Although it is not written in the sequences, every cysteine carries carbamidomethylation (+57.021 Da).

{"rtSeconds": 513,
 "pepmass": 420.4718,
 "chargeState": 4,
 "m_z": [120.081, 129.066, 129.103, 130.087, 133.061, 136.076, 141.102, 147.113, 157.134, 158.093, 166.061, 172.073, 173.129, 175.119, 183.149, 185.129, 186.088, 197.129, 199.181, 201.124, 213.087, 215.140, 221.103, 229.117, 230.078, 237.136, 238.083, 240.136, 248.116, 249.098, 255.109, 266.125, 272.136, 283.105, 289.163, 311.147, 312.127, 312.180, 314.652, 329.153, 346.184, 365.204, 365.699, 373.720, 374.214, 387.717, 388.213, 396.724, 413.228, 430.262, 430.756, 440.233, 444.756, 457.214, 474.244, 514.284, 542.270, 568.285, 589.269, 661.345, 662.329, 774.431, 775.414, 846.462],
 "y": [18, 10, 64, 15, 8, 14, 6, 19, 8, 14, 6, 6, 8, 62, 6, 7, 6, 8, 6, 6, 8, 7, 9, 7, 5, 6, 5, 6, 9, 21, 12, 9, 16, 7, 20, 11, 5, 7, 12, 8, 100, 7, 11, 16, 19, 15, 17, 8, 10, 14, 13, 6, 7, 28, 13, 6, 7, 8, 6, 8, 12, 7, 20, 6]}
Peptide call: QHGKVEIIANDQGNR, 99%
Modifications: none | Molecular formula: C69H115N25O24 | Monoisotopic mass: 1677.8547 Da | Mass error: +2.0 ppm | Explained intensity: 51% | Measured neutral mass: 1677.858 Da | Residues whose order the peaks leave open: Q1-H2, G3-I7, I8-N10
Peak labels:
y1: 175.119
y2: 289.163
y3: 346.184
y4: 474.244
y5: 589.269
b2: 266.125
b7(2+): 396.724
y1-NH3: 158.093
y2-NH3: 272.136
y4-NH3: 457.214
b2-H2O: 248.116
b2-NH3: 249.098
b6-H2O: 661.345
b6-NH3: 662.329
b7-H2O: 774.431
b7-NH3: 775.414
b7-H2O(2+): 387.717
b7-NH3(2+): 388.213
b8-NH3(2+): 444.756
internal IA-CO: 157.134
internal GN: 172.073
internal IA: 185.129
internal AN: 186.088
internal VE-CO: 201.124
internal VE: 229.117
internal ND: 230.078

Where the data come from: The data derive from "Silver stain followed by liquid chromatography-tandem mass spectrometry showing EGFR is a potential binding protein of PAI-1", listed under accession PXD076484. Species of origin: Homo sapiens. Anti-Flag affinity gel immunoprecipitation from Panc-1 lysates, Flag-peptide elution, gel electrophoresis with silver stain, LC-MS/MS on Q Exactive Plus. Recorded for this sample: strain: Panc-1; material: pancreatic ductal adenocarcinoma cells; treatment: pull-down with bait Flag-PAI-1; extract: anti-Flag immunoprecipitate. The digesting enzyme was trypsin. The mass spectrometer used was Q Exactive Plus, with HCD as the fragmentation method.